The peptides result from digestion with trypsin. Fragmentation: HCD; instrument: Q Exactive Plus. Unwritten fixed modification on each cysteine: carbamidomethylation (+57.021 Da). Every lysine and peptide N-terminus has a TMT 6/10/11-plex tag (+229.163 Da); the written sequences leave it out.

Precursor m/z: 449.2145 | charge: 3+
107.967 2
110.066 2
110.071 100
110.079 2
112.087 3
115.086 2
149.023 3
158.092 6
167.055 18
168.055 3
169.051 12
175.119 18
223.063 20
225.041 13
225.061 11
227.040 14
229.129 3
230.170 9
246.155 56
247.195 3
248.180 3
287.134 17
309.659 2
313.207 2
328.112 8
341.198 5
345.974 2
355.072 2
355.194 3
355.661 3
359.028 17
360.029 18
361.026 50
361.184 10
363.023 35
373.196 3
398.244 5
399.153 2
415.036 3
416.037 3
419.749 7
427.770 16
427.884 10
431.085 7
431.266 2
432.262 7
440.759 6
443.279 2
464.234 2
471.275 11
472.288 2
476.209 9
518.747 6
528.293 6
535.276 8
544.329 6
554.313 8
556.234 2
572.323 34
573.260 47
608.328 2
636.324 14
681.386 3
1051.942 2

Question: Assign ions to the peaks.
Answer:
y1	175.119
y2	246.155
y3	361.184
y4	476.209
y5	573.260
y5(2+)	287.134
y6(2+)	355.661
b2	464.234
b3	535.276
b4	636.324
y1-17	158.092
y2-17	229.129
y5-17	556.234
b3-64	471.275
b4-64	572.323
a4	608.328
p-64(3+)	427.884
internal PDD	328.112
internal PDDA	399.153
immonium H	110.071
immonium R-17	112.087
cleaved tag	230.170

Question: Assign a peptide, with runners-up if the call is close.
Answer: M(ox)SATHPDDAR
P(correct): 99%
Not ruled out: n/a

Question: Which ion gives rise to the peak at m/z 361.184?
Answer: m/z 361.184 is assigned as y3, that is, the last 3 residues (DAR), charge 1+.